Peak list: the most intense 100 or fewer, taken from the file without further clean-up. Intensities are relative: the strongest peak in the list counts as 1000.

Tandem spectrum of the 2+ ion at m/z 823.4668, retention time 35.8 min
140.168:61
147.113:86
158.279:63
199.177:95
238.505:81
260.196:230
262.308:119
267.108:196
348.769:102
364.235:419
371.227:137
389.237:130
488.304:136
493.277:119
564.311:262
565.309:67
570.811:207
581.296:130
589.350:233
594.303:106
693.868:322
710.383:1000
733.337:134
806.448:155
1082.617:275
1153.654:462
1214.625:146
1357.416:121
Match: LLHEASGHIVTVELK
Reliability: 99%
Modified residues: none
Elemental formula: C74H124N20O22
Share of listed intensity explained: 77%
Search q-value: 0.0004
Residues whose order the peaks leave open: S6-V10
Interpreted peaks: 147.113 [y_1], 260.196 [y_2], 389.237 [y_3], 488.304 [y_4], 589.350 [y_5], 1082.617 [y_10], 1153.654 [y_11], 710.383 [y_13(2+)], 364.235 [b_3], 493.277 [b_4], 564.311 [b_5], 693.868 [b_13(2+)], 371.227 [y_3-18], 570.811 [b_11-18(2+)], 199.177 [a_2], 267.108 [int. HE]

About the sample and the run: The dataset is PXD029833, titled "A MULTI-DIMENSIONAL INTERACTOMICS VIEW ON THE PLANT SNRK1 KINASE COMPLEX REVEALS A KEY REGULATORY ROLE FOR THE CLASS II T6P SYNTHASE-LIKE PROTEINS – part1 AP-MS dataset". Organism: Arabidopsis thaliana. The peptides result from digestion with trypsin.